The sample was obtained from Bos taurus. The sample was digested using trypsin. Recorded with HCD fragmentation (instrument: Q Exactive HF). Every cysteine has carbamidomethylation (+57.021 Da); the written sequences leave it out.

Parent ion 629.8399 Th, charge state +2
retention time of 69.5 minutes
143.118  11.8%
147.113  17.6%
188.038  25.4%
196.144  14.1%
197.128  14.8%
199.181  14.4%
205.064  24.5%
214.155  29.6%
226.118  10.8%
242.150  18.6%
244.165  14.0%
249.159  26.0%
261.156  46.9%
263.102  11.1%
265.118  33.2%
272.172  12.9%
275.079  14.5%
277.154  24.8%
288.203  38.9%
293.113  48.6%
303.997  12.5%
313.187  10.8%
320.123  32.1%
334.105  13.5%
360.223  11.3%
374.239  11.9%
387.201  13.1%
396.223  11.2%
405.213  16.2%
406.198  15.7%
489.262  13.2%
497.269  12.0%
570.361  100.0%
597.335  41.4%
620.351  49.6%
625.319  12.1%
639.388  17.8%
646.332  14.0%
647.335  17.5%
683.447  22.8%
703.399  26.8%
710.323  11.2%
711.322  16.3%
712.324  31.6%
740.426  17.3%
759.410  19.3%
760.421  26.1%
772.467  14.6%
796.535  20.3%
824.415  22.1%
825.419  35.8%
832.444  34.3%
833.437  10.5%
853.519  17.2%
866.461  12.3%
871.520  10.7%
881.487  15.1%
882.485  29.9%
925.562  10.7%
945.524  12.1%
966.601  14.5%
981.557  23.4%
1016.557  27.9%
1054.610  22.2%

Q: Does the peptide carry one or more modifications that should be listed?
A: Yes, oxidation on M2.

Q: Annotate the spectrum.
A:
147.113 y(1)
205.064 b(2)
261.156 y(2)
334.105 b(3)
360.223 y(3)
570.361 y(5)
625.319 b(6)-CH4SO
683.447 y(6)
796.535 y(7)
925.562 y(8)
1054.610 y(9)

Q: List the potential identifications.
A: GM(ox)EELIPLVNK
Match probability: 99%

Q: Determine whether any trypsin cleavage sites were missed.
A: Zero missed sites.

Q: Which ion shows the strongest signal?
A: m/z 570.361 is y(5): the last 5 residues (PLVNK), charge 1+.